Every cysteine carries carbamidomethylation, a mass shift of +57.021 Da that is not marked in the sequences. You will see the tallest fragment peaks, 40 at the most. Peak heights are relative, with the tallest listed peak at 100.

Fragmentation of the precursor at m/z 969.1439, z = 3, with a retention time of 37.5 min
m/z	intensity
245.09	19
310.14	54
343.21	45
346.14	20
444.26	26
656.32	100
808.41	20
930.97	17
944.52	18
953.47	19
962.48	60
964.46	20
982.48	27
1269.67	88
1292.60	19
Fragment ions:
343.21: y3
444.26: y4
944.52: y9
1269.67: y12
962.48: y18++
656.32: b6
982.48: b10
953.47: y18-H2O++
964.46: b10-H2O
245.09: int PM(ox)
310.14: int PPD
Proposed sequence: AFTQHAPAASPPDPM(ox)TPDLTQSAITPAR
Assignment confidence: low
Not ruled out: none found
Neutral mass: 2904.410 Da

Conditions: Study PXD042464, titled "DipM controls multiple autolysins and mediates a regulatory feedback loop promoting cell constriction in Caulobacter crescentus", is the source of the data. Species of origin: Caulobacter vibrioides. Recorded for this sample: strain: NA1000 derivative; material: cells; extract: anti-FLAG co-immunoprecipitation after formaldehyde crosslinking. Digestion was done with trypsin. Fragment spectra were generated by HCD and measured on Q Exactive Plus.